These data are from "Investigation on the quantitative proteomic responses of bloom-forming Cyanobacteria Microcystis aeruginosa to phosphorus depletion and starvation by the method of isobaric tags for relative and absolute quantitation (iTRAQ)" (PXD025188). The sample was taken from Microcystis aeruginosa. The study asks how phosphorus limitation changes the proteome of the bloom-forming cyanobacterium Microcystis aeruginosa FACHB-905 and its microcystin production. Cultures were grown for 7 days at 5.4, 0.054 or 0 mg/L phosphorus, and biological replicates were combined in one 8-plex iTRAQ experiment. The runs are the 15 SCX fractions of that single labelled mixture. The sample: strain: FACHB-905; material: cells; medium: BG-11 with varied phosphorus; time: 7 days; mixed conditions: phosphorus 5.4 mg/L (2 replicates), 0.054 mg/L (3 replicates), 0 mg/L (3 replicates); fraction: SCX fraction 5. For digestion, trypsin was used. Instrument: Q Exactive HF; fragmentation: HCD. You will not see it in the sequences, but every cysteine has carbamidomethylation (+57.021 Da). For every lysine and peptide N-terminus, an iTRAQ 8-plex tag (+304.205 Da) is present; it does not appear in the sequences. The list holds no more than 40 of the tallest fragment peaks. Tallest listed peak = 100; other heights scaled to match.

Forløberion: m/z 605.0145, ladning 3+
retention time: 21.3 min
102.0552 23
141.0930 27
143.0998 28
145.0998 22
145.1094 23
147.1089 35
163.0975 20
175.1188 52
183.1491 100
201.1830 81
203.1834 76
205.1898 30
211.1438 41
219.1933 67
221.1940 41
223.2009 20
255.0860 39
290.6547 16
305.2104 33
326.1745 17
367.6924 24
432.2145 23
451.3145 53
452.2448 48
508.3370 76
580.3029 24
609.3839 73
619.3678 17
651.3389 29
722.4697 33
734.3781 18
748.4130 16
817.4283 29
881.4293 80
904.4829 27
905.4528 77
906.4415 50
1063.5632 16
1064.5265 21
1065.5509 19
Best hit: M[+15.9949]QATEPILTGK - secure, 99%
Mods: oxidation on M1 | Theoretical neutral mass: 1812.0276 Da | Mass error: -3.3 ppm | Share of listed intensity explained: 34% | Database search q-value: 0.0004 | Protein match: NAD(P)H-quinone oxidoreductase subunit K (ndhK, B0JSV5) | Location: 202-212 | Species: Microcystis aeruginosa | Neutral mass: 1812.022 Da
Matched peaks: 102.0552: E immonium, 305.2104: intact tag, 451.3145: y1, 452.2448: b1, 508.3370: y2, 580.3029: b2, 609.3839: y3, 651.3389: b3, 722.4697: y4, 734.3781: b4-H2O, 817.4283: b5-CH4SO, 881.4293: b5